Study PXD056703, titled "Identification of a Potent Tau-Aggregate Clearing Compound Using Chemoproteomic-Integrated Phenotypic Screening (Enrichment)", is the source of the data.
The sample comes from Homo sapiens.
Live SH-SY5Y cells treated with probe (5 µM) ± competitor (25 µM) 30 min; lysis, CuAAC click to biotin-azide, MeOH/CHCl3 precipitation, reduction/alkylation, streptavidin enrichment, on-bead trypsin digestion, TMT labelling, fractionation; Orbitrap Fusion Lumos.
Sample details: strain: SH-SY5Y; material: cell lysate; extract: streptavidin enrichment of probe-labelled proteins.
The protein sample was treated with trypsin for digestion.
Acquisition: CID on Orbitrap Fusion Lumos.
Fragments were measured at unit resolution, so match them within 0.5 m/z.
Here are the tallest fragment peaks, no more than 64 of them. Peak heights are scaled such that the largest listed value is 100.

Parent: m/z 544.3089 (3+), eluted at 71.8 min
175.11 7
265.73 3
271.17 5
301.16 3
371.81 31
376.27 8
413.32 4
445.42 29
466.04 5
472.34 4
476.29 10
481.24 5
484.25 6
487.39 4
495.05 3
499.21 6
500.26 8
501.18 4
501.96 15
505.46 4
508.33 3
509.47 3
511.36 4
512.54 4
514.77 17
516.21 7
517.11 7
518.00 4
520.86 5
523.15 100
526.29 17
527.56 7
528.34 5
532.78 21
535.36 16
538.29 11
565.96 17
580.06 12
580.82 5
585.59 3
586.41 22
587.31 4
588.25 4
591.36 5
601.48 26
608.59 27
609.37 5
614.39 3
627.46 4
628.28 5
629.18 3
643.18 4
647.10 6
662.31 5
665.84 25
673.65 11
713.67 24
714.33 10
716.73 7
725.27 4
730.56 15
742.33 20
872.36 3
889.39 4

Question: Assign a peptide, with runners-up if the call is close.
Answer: GNEEAQIFRPLK(+229.16) (0.99)

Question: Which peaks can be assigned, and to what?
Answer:
301.16	b3
371.81	b7^2
376.27	y1
445.42	b8^2 or y5^2
501.96	y6^2
523.15	b9^2
538.29	precursor-H2O^3
565.96	y7^2
586.41	y3
587.31	y3 13C
601.48	y8^2
628.28	b11^2
665.84	y9^2
730.56	y10^2
742.33	b7 or y4
889.39	b8

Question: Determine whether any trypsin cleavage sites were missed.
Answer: Zero.